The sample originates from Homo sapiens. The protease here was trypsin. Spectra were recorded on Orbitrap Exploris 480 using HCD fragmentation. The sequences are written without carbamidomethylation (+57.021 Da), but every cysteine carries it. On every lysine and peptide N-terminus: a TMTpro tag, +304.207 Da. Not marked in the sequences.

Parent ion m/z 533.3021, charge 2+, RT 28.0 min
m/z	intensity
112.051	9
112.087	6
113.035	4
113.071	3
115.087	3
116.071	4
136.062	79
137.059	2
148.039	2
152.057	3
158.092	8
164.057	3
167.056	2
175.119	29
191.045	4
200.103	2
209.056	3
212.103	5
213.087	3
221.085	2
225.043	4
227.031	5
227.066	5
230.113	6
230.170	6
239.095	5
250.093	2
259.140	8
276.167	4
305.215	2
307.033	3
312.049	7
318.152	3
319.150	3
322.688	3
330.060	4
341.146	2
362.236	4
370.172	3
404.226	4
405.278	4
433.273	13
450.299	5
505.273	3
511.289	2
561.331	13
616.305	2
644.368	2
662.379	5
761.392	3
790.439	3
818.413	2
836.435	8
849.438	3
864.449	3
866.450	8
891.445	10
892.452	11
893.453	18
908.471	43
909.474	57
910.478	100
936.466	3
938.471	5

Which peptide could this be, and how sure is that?
GAQTQTR
Conf.: 99%

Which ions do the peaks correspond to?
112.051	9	unassigned
112.087	6	immonium R-NH3
113.035	4	unassigned
113.071	3	unassigned
115.087	3	unassigned
116.071	4	unassigned
136.062	79	unassigned
137.059	2	unassigned
148.039	2	unassigned
152.057	3	unassigned
158.092	8	y1-NH3
164.057	3	unassigned
167.056	2	unassigned
175.119	29	y1
191.045	4	unassigned
200.103	2	unassigned
209.056	3	unassigned
212.103	5	unassigned
213.087	3	unassigned
221.085	2	unassigned
225.043	4	unassigned
227.031	5	unassigned
227.066	5	unassigned
230.113	6	unassigned
230.170	6	unassigned
239.095	5	unassigned
250.093	2	unassigned
259.140	8	y2-NH3
276.167	4	y2
305.215	2	intact tag
307.033	3	unassigned
312.049	7	unassigned
318.152	3	unassigned
319.150	3	unassigned
322.688	3	unassigned
330.060	4	unassigned
341.146	2	unassigned
362.236	4	b1
370.172	3	unassigned
404.226	4	y3
405.278	4	a2
433.273	13	b2
450.299	5	unassigned
505.273	3	y4
511.289	2	unassigned
561.331	13	b3
616.305	2	y5-NH3
644.368	2	b4-H2O
662.379	5	b4
761.392	3	unassigned
790.439	3	b5
818.413	2	unassigned
836.435	8	unassigned
849.438	3	unassigned
864.449	3	unassigned
866.450	8	unassigned
891.445	10	unassigned
892.452	11	unassigned
893.453	18	unassigned
908.471	43	unassigned
909.474	57	unassigned
910.478	100	unassigned
936.466	3	unassigned
938.471	5	unassigned

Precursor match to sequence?
By calculation the m/z is 533.3022, which means an error of -0.2 ppm.

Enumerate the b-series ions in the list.
b1, b2, b3, b4 and b5.

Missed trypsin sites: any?
Missed sites: 0.

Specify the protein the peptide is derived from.
tRNA (adenine(58)-N(1))-methyltransferase catalytic subunit TRMT61A (TRMT61A, Q96FX7), residues 33 to 39.